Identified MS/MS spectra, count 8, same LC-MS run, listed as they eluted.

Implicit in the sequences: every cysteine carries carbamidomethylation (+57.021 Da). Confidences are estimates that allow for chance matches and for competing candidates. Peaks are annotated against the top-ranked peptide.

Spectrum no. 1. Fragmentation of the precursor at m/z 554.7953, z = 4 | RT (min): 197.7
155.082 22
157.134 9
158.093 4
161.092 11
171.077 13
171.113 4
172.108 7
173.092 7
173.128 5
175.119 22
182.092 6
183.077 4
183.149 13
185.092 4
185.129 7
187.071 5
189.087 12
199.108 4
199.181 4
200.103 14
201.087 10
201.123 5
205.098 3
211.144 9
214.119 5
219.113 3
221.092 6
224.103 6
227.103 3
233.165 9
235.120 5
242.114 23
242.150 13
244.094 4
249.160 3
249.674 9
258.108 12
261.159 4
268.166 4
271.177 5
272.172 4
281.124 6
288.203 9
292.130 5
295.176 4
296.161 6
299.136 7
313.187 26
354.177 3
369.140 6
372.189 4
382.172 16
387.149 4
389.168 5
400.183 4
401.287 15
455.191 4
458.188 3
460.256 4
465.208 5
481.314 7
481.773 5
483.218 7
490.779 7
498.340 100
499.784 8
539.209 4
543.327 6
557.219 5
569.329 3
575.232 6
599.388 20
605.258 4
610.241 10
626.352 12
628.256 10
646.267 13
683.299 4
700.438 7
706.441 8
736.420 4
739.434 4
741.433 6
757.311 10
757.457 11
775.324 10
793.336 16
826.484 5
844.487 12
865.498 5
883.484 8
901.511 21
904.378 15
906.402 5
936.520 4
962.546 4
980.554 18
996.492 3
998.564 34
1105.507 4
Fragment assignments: 155.082 internal PG, 157.134 internal AL-CO, 158.093 y1-NH3, 161.092 a2, 171.077 b2-H2O, 171.113 internal TP-CO, 172.108 internal QA-CO, 173.092 internal TA, 175.119 y1, 183.077 internal AE-H2O, 183.149 internal LP-CO, 185.129 internal AL, 187.071 internal EG, 189.087 b2, 199.108 internal TP, 200.103 internal QA, 201.087 internal AE, 211.144 internal LP, 219.113 internal AF, 233.165 internal FI-CO, 242.114 b3-H2O, 242.150 internal IQ, 249.674 y4²⁺, 258.108 internal AEG, 261.159 internal FI, 268.166 internal LPG, 271.177 y2-NH3, 288.203 y2, 299.136 internal PGSG, 313.187 internal IQA, 387.149 internal AEGE, 389.168 b4, 400.183 internal PGSGT, 401.287 y3, 460.256 internal AFIQ, 481.314 y4-NH3, 490.779 y10-H2O²⁺, 498.340 y4, 499.784 y10²⁺, 557.219 b6-H2O, 575.232 b6, 599.388 y5, 628.256 b7-H2O, 646.267 b7, 700.438 y6, 757.457 y7, 775.324 b8-H2O, 793.336 b8, 826.484 y8-H2O, 844.487 y8, 901.511 y9, 980.554 y10-H2O, 998.564 y10, 1105.507 b11
Match: STAEGEAFIQALPGSGTTPLLR
Confidence: secure
Alternative assignments: n/a
Chemical formula: C97H158N26O33
Calculated monoisotopic mass: 2215.1485 Da
Bond coverage: 16 of 21
Neutral mass: 2215.152 Da

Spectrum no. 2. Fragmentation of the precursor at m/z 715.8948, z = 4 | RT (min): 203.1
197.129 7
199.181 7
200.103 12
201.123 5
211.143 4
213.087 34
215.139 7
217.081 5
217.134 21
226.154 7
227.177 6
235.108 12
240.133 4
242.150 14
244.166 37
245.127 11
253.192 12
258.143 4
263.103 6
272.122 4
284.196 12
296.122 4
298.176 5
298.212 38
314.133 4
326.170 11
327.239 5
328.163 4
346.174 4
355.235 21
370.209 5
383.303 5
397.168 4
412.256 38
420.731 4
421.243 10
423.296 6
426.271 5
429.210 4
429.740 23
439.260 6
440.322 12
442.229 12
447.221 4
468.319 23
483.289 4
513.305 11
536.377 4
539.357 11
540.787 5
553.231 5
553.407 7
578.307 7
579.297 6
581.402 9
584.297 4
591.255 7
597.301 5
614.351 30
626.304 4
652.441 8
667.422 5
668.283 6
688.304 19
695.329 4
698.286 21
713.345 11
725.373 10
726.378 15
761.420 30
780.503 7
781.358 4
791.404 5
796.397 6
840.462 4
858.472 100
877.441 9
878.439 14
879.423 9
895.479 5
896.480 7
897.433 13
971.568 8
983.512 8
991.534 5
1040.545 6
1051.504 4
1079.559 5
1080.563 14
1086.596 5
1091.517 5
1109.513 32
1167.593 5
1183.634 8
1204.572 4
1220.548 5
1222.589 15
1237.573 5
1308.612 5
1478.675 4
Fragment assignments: 226.154 y2-H2O, 242.150 internal GLA, 244.166 y2, 272.122 internal PSS, 284.196 internal LLG, 296.122 internal PSE-H2O, 298.176 y3-NH3, 298.212 b3, 314.133 internal PSE, 326.170 internal PDL, 328.163 internal PFT-H2O, 346.174 internal PFT, 355.235 internal ALLG, 370.209 internal GLAQ, 412.256 y4, 420.731 y8-H2O²⁺, 429.740 y8²⁺, 440.322 a5, 442.229 internal PSEK, 447.221 internal PFTT, 468.319 b5, 513.305 y5, 553.407 a6, 581.402 b6, 614.351 y6, 652.441 b7, 761.420 y7, 780.503 b8, 840.462 y8-H2O, 858.472 y8, 1040.545 y20²⁺, 1183.634 y11
Match: LALLGLAQPSEKPSSPSPDLPFTTPAPK via the M+1 peak
Confidence: probable
Alternative assignments: n/a
Chemical formula: C131H211N31O40
Calculated monoisotopic mass: 2858.5430 Da
Bond coverage: 12 of 27
Neutral mass: 2859.550 Da (M+1 peak)

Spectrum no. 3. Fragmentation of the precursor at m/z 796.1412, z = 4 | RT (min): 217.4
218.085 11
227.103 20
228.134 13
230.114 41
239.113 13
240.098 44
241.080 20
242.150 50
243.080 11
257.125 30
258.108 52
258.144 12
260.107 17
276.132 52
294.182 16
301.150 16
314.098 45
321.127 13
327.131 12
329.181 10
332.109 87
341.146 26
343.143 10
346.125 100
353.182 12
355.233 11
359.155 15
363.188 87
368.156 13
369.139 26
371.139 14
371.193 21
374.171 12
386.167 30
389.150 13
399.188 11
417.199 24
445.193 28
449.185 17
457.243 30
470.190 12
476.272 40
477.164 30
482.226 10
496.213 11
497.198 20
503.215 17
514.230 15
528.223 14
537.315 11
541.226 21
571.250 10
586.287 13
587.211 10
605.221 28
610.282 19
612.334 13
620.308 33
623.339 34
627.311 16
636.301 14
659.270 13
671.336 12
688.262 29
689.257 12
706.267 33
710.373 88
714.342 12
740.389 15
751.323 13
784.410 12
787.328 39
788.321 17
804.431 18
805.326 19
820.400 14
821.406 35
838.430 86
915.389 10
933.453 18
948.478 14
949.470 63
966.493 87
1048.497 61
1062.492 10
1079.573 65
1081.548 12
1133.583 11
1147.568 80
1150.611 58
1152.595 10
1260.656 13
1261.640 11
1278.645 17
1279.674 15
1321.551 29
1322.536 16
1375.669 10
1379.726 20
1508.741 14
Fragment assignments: 228.134 internal VQ, 230.114 internal QT, 240.098 internal QE-H2O, 242.150 internal QL, 257.125 internal QQ, 258.108 internal QE, 258.144 y2-H2O, 260.107 internal MQ, 301.150 internal TQA, 329.181 internal QTV, 341.146 internal QET-H2O, 346.125 b3, 353.182 internal EQL-H2O, 355.233 internal QLL, 359.155 internal QET, 363.188 y3, 368.156 internal QQE-H2O, 371.139 internal EMQ-H2O, 371.193 internal EQL, 386.167 internal QQE, 389.150 internal EMQ, 457.243 internal QTVQ, 476.272 y4, 477.164 b4, 587.211 b5-H2O, 605.221 b5, 623.339 y5, 688.262 b6-H2O, 706.267 b6, 710.373 y6, 787.328 b7-H2O, 788.321 b7-NH3, 821.406 y7-NH3, 838.430 y7, 915.389 b8-H2O, 948.478 y8-H2O, 949.470 y8-NH3, 966.493 y8, 1079.573 y9, 1133.583 y10-NH3, 1150.611 y10, 1260.656 y11-H2O, 1261.640 y11-NH3, 1279.674 y22-H2O²⁺, 1379.726 y12, 1508.741 y13
Match: SEEMQTVQQEQLLQETQALQQSFLSEK via the M+1 peak
Confidence: probable
Alternative assignments: n/a
Chemical formula: C134H218N36O51S
Calculated monoisotopic mass: 3179.5292 Da
Bond coverage: 14 of 26
Neutral mass: 3180.536 Da (M+1 peak)

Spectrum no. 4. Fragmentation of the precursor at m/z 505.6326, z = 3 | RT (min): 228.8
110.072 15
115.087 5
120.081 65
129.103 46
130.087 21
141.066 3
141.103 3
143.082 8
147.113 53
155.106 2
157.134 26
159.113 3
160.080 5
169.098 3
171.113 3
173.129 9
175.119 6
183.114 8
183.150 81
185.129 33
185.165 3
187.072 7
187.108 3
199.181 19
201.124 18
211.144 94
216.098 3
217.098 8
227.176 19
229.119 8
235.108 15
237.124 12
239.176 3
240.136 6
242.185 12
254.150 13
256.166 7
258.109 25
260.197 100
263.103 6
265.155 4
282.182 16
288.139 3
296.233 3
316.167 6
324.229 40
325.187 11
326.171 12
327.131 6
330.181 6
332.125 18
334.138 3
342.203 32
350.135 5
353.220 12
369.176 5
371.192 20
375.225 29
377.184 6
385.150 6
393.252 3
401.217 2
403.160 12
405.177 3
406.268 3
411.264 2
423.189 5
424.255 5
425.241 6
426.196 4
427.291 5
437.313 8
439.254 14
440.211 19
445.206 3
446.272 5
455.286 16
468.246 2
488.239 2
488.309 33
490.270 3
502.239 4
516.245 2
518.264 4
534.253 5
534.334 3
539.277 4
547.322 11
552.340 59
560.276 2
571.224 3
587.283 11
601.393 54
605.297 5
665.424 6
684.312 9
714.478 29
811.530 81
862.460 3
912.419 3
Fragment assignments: 120.081 imm. F, 129.103 y1-H2O, 130.087 y1-NH3, 147.113 y1, 157.134 a2, 185.129 b2, 242.185 y2-H2O, 256.166 b3, 258.109 internal AAD, 260.197 y2, 324.229 internal PLI, 332.125 internal DFS-H2O, 334.138 internal ADF, 342.203 internal IID, 350.135 internal DFS, 371.192 b4, 375.225 y3, 405.177 internal AADF, 406.268 y7²⁺, 437.313 internal PLII, 455.286 internal LIID, 488.309 y4, 490.270 a5, 518.264 b5, 552.340 internal PLIID, 587.283 b6-H2O, 601.393 y5, 605.297 b6, 665.424 internal PLIIDI, 714.478 y6, 811.530 y7
Match: LAADFSVPLIIDIK
Confidence: secure
Alternative assignments: n/a
Chemical formula: C72H119N15O20
Calculated monoisotopic mass: 1513.8756 Da
Bond coverage: 12 of 13
Neutral mass: 1513.876 Da

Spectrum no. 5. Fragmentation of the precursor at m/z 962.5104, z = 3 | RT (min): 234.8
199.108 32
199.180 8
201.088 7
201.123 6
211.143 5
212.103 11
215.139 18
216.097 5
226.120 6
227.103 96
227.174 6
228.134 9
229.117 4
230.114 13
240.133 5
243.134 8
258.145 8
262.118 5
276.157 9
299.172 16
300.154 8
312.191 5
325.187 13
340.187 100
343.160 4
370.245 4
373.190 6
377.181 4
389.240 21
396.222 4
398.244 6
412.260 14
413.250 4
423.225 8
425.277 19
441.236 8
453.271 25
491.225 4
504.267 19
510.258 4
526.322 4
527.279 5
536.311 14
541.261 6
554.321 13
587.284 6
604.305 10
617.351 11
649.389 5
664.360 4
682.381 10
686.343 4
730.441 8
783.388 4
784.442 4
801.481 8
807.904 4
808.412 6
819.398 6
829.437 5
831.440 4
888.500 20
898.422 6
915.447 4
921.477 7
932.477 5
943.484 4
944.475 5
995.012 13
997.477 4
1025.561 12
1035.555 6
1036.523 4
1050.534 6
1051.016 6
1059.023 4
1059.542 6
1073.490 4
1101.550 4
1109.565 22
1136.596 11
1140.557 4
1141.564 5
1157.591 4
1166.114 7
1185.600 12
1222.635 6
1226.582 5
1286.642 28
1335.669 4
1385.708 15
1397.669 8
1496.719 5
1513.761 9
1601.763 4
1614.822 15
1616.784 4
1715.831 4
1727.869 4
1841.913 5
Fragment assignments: 215.139 b2, 258.145 y2-H2O, 276.157 y2, 312.191 b3, 340.187 internal LPE, 377.181 internal TQF, 389.240 y3, 423.225 b4-H2O, 441.236 b4, 453.271 internal LPEL, 491.225 internal TQFN, 504.267 y4, 526.322 a5, 536.311 b5-H2O, 554.321 b5, 617.351 y5, 649.389 b6-H2O, 682.381 internal PELITQ, 730.441 y6, 784.442 y7-NH3, 801.481 y7, 807.904 y14²⁺, 808.412 y14²⁺ isotope, 888.500 y8, 921.477 y16²⁺, 995.012 y17²⁺, 1025.561 y9, 1050.534 y18-NH3²⁺, 1059.023 y18²⁺, 1109.565 y19²⁺, 1157.591 y20-NH3²⁺, 1166.114 y20²⁺, 1185.600 y10, 1222.635 y21²⁺, 1286.642 y11, 1335.669 y23²⁺, 1385.708 y12, 1496.719 y13-NH3, 1513.761 y13, 1614.822 y14, 1727.869 y15, 1841.913 y16
Match: TLPELITQFNLTQVTCHSALLDLEK via the M+1 peak
Confidence: probable
Alternative assignments: n/a
Chemical formula: C128H210N32O41S
Calculated monoisotopic mass: 2883.5052 Da
Bond coverage: 22 of 24
Neutral mass: 2884.509 Da (M+1 peak)

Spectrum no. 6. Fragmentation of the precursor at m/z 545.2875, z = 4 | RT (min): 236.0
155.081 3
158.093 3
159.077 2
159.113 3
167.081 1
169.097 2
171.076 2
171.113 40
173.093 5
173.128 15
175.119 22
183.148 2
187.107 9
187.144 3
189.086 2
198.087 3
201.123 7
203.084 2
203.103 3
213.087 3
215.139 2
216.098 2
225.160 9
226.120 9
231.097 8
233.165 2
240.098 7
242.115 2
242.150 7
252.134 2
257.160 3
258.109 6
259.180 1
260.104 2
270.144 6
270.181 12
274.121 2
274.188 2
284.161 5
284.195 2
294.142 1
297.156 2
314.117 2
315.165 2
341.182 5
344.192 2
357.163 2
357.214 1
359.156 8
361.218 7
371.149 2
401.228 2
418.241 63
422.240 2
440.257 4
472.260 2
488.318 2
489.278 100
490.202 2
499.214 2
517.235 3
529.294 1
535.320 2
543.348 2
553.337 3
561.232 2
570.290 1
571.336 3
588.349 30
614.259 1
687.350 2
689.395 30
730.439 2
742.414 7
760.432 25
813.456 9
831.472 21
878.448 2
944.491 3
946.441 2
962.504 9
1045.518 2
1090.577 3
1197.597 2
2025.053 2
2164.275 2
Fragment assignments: 155.081 internal AT-H2O, 158.093 y1-NH3, 159.077 internal SA, 159.113 internal VS-CO, 169.097 internal VS-H2O, 171.076 internal ST-H2O, 171.113 b2, 173.093 internal AT, 173.128 internal TV-CO, 175.119 y1, 187.107 internal VS, 187.144 internal TL-CO, 189.086 internal ST, 198.087 internal QS-H2O, 201.123 internal TV, 203.084 internal MA, 203.103 internal TE-CO, 213.087 internal TE-H2O, 215.139 internal TL, 216.098 internal QS, 231.097 internal TE, 240.098 internal EQ-H2O, 242.150 internal LQ, 257.160 y2-NH3, 258.109 internal EQ, 270.181 b3, 274.121 internal MAA, 274.188 y2, 315.165 internal VAGS, 344.192 y3-NH3, 357.214 b4, 359.156 internal TEQ, 361.218 y3, 418.241 y4, 489.278 y5, 553.337 b6-H2O, 588.349 y6, 687.350 y14-H2O²⁺, 689.395 y7, 760.432 y8, 813.456 y9-H2O, 831.472 y9, 944.491 y10-H2O, 962.504 y10, 1090.577 y11
Match: GLVSTLQSATEQMAATVAGSVR via the M+1 peak
Confidence: probable
Alternative assignments: n/a
Chemical formula: C90H157N27O33S
Calculated monoisotopic mass: 2176.1158 Da
Bond coverage: 14 of 21
Neutral mass: 2177.121 Da (M+1 peak)

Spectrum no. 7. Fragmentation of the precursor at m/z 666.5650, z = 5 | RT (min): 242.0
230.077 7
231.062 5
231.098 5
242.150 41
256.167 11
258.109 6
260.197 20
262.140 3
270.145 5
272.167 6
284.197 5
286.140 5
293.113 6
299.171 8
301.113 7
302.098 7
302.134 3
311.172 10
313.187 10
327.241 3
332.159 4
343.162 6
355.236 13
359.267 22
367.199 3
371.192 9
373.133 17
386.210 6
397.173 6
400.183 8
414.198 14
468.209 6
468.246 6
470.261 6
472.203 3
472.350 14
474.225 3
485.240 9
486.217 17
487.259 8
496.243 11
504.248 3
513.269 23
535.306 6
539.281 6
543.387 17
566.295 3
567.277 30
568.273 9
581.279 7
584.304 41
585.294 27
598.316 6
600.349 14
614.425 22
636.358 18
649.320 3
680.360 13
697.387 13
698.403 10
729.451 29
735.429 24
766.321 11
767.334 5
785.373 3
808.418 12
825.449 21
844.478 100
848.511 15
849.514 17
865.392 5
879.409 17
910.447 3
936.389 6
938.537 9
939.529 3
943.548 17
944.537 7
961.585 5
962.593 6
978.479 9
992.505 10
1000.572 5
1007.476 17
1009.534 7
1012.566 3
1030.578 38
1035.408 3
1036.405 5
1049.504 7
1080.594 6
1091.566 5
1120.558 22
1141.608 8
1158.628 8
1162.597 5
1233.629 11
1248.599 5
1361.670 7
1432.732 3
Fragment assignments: 230.077 internal DN, 231.062 internal DD, 231.098 internal TE, 242.150 internal IQ, 256.167 internal LAA, 258.109 internal DAA, 260.197 y2, 284.197 internal AIV, 286.140 b3, 293.113 internal YE, 299.171 internal NLA, 301.113 internal ADN, 302.098 internal DDA, 302.134 internal SVD, 313.187 internal AIQ, 343.162 internal DNL, 355.236 internal IQL, 359.267 y3, 371.192 internal DAAI, 373.133 internal DDAA, 400.183 b4, 414.198 internal ADNL, 472.350 y4, 496.243 b5-NH3, 513.269 b5, 543.387 y5, 566.295 b6-H2O, 567.277 b6-NH3, 584.304 b6, 614.425 y6, 680.360 b7-NH3, 697.387 b7, 729.451 y7, 808.418 b8-NH3, 825.449 b8, 844.478 y8, 938.537 b9, 943.548 y9, 1012.566 y10-H2O, 1030.578 y10, 1141.608 y11-NH3, 1158.628 y11
Match: VADNLAIQLAAVTEDKYEILQSVDDAAIVIK
Confidence: secure
Alternative assignments: n/a
Chemical formula: C148H246N36O50
Calculated monoisotopic mass: 3327.7814 Da
Bond coverage: 17 of 30
Neutral mass: 3327.789 Da

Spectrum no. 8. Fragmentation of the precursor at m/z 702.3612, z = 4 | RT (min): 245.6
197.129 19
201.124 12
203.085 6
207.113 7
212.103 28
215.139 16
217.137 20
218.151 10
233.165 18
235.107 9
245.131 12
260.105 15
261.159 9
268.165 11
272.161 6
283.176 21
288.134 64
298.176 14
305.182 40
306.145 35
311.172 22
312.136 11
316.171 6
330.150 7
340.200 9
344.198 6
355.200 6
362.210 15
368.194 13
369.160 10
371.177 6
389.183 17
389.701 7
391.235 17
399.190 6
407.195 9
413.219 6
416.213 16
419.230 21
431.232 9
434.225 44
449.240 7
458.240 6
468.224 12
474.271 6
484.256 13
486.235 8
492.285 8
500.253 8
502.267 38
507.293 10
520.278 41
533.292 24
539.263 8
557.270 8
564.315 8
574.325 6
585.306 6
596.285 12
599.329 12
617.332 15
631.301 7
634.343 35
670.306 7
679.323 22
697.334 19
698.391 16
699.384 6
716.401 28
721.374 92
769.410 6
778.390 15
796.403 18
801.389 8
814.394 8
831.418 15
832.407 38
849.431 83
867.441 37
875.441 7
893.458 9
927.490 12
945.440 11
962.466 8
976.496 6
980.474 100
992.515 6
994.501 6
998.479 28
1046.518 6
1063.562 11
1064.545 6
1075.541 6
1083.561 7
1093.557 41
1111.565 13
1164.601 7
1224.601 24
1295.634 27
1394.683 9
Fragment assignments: 197.129 internal PV, 201.124 y2-NH3, 203.085 internal AM, 207.113 internal SF-CO, 212.103 internal PGG, 215.139 internal IT, 217.137 internal ML-CO, 218.151 y2, 233.165 internal FI-CO, 235.107 internal SF, 245.131 internal ML, 260.105 internal MQ, 261.159 internal FI, 272.161 internal TVA, 288.134 b3-H2O, 298.176 internal TPV, 305.182 y3, 306.145 b3, 311.172 internal VPGG, 312.136 internal PMT-H2O, 316.171 internal AML, 330.150 internal PMT, 344.198 internal FIT-H2O, 362.210 internal FIT, 368.194 internal PGGVG, 391.235 a4, 416.213 y4-H2O, 419.230 b4, 434.225 y4, 449.240 internal SFIT, 492.285 a5, 500.253 internal PMTVA, 502.267 b5-H2O, 507.293 internal PVPGGV, 520.278 b5, 533.292 y5, 617.332 b6, 634.343 y6, 698.391 b7-H2O, 716.401 b7, 721.374 y7, 831.418 y8-H2O, 832.407 y8-NH3, 849.431 y8, 927.490 b10, 962.466 y9-H2O, 980.474 y9, 1075.541 y10-H2O, 1093.557 y10, 1224.601 y11, 1295.634 y12
Match: ASFITPVPGGVGPMTVAMLMQSTVESAK
Confidence: secure
Alternative assignments: n/a
Chemical formula: C123H204N30O38S3
Calculated monoisotopic mass: 2805.4115 Da
Bond coverage: 17 of 27
Neutral mass: 2805.416 Da

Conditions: This sample is of Homo sapiens origin. Enzymatic digestion was performed using trypsin. Fragmented by HCD.